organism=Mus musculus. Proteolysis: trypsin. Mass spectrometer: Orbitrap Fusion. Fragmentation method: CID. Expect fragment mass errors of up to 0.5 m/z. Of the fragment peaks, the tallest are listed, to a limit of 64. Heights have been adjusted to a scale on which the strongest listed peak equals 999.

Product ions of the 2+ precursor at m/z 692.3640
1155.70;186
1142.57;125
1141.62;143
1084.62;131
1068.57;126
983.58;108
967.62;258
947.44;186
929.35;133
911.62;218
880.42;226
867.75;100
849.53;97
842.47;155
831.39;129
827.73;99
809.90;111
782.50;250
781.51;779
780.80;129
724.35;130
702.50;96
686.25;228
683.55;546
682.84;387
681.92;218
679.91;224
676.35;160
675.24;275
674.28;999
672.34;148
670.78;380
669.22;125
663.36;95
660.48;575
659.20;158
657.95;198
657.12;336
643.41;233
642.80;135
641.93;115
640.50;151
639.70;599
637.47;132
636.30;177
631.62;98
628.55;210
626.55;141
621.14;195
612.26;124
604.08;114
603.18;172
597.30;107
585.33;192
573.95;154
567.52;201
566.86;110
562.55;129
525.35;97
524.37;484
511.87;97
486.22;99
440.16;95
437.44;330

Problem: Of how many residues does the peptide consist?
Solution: Number of residues: 15.

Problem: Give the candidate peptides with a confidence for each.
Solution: VESTSVGSISPGGAK[Label:13C(6)15N(2)]
Est. probability: 99%

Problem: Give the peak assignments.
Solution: 437.44 y5; 486.22 b5-H2O; 524.37 y6; 525.35 y6 isotope; 585.33 b6-H2O; 637.47 y7; 660.48 b7; 683.55 parent-H2O++; 724.35 y8; 781.51 y9; 782.50 y9 isotope; 842.47 b9-H2O; 967.62 y11; 1068.57 y12; 1155.70 y13